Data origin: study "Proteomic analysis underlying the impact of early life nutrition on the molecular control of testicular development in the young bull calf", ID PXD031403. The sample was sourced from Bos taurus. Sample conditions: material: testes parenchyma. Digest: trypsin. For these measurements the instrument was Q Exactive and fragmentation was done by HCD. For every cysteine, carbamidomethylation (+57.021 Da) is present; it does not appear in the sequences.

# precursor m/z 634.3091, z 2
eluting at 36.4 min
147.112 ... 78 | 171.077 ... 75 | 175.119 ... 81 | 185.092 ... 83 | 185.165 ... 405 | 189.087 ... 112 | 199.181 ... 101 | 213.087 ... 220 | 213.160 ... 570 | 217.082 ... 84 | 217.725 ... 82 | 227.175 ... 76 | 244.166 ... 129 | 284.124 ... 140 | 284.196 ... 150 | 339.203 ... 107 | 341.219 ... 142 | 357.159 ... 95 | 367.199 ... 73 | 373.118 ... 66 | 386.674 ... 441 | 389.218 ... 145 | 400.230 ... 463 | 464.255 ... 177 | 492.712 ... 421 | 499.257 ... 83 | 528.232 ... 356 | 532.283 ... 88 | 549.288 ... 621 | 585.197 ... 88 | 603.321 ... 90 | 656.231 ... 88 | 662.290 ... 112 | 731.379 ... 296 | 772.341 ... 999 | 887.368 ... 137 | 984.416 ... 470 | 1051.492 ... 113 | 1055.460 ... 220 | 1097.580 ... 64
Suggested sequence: LVAPDPCDPQR, probability 0.99
Mods: only the fixed ones | Mass error: +0.8 ppm | Explained intensity: 64% | Bonds covered: 6 of 10 | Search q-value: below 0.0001 | Source protein: PRA1 family protein 2 (PRAF2, Q2KHX3) | Observed mass: 1266.604 Da | Residues the ladder does not order: L1-V2, P6-D8, P9-Q10
Fragment ions:
m/z 772.341: y6
m/z 213.160: b2
m/z 984.416: y8
m/z 400.230: y3
m/z 386.674: y6²⁺
m/z 492.712: y8²⁺
m/z 185.165: a2
m/z 528.232: y9²⁺
m/z 1055.460: y9
m/z 213.087: int(PD)
m/z 284.196: b3
m/z 284.124: int(APD)
m/z 887.368: y7
m/z 585.197: int(PDPCD)
m/z 185.092: int(PD-CO)
m/z 175.119: y1
m/z 373.118: int(DPC)